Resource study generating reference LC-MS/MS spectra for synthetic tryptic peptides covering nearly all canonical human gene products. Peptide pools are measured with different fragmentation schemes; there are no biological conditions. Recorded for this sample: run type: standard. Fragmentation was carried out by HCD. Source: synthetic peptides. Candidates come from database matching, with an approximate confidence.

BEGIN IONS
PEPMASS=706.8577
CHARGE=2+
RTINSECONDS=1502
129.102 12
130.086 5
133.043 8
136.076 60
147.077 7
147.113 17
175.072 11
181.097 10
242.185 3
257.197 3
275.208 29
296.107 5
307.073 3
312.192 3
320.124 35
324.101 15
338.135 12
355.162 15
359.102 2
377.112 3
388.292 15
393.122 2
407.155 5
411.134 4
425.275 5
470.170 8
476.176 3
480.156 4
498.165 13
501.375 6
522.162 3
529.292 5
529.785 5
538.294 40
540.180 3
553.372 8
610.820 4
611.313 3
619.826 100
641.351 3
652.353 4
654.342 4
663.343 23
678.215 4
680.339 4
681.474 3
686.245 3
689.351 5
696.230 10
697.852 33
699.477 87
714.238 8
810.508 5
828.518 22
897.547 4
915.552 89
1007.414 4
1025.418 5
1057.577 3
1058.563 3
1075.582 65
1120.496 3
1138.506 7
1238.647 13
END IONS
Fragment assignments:
y1: 147.113
y2: 275.208
y3: 388.292
y4: 501.375
y6: 699.477
y7: 828.518
y8: 915.552
y9: 1075.582
y9++: 538.294
y10: 1238.647
y10++: 619.826
y11++: 663.343
b2: 175.072
b3: 338.135
b4: 498.165
b6: 714.238
b9: 1025.418
b10: 1138.506
y1-H2O: 129.102
y1-NH3: 130.086
y2-H2O: 257.197
y7-H2O: 810.508
y8-H2O: 897.547
y9-H2O: 1057.577
y9-NH3: 1058.563
y9-H2O++: 529.292
y9-NH3++: 529.785
y10-H2O++: 610.820
y10-NH3++: 611.313
y11-H2O++: 654.342
b3-H2O: 320.124
b4-H2O: 480.156
b6-H2O: 696.230
b9-H2O: 1007.414
b10-H2O: 1120.496
a2: 147.077
a4: 470.170
a6: 686.245
precursor-H2O++: 697.852
int LK: 242.185
int YC(cam)-CO: 296.107
int PTL: 312.192
int YC(cam): 324.101
int C(cam)SE-H2O: 359.102
int C(cam)SE: 377.112
int SYC(cam)-H2O: 393.122
int SYC(cam): 411.134
int PTLL: 425.275
int PTLLK: 553.372
imm. C(cam): 133.043
imm. Y: 136.076
Suggested sequence: SSYC(cam)SEPTLLKK
Match probability: 99%
PTMs: carbamidomethylation on C4
Bonds covered: 10 of 11
Precursor neutral mass: 1411.701 Da
Stretches of unproven order: P7-T8